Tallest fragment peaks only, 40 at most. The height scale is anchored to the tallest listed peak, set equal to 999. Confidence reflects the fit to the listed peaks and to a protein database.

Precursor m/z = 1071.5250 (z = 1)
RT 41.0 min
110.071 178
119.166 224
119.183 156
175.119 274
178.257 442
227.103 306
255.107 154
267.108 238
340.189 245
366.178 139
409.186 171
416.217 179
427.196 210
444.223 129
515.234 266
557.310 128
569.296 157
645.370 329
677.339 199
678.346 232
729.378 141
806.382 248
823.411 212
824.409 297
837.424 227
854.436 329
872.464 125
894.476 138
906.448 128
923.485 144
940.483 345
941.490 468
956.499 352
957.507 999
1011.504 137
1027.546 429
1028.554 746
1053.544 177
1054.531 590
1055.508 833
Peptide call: DRTAIHEVM
How sure: confident
Modified residues: none; Formula: C44H74N14O15S; Precursor error: -0.1 ppm; Share of listed intensity explained: 17%; Bond coverage: 4 of 8; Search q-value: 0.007; Neutral mass: 1070.518 Da; Residues the ladder does not order: R2-A4, H6-E7, V8-M9
Assignments:
110.07: imm H
427.20: b4-NH3
444.22: b4
515.23: y4
557.31: b5
677.34: b6-NH3
806.38: b7-NH3
823.41: b7
956.50: y8

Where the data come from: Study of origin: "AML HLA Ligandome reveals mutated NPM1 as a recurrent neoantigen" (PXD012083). Species sampled: Homo sapiens. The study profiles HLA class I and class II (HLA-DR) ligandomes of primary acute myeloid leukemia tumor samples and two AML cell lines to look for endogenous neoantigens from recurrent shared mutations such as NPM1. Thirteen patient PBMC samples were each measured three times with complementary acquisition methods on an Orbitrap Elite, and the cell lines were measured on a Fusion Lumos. Experimental condition: clinical group: acute myeloid leukemia; extract: HLA-bound peptides (immunoprecipitation). No digest: the peptides were measured without adding a protease. Fragmentation by HCD.